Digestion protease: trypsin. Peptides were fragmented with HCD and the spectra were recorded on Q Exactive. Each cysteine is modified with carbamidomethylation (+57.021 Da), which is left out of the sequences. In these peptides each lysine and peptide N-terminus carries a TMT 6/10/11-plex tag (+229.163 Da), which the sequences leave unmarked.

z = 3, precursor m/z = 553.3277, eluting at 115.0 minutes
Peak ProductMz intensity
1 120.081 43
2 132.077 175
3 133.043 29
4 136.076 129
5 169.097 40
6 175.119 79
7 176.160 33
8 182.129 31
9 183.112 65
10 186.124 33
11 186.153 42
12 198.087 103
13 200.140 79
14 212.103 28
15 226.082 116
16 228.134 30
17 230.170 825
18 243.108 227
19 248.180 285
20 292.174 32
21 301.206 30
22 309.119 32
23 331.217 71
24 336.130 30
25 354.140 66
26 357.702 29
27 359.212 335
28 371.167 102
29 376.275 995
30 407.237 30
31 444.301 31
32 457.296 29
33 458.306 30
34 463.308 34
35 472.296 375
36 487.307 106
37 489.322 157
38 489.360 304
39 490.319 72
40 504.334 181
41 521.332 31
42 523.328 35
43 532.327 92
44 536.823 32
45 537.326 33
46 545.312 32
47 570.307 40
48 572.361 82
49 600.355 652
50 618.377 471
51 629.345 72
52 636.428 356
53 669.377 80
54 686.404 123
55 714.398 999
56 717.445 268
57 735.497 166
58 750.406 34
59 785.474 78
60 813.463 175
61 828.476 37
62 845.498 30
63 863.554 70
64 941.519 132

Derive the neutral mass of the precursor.
It comes to 1656.961 Da, via (m/z − 1.00728) × 3.

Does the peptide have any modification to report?
No modification to report.

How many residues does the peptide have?
Number of residues: 10.

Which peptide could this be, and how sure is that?
1. ELQNVQVNQK (99%)

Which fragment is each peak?
ion	m/z
b4	714.398
y1	376.275
intact tag	230.170
b3	600.355
y3	618.377
b2	472.296
b1	359.212
y4	717.445
QN internal	243.108
y2	504.334
b5	813.463
b6	941.519
a4	686.404
y2-17	487.307
a3	572.361
VQ-28 internal	200.140
a5	785.474
a1	331.217
y5-17	828.476
a2	444.301
VQ internal	228.134
y5	845.498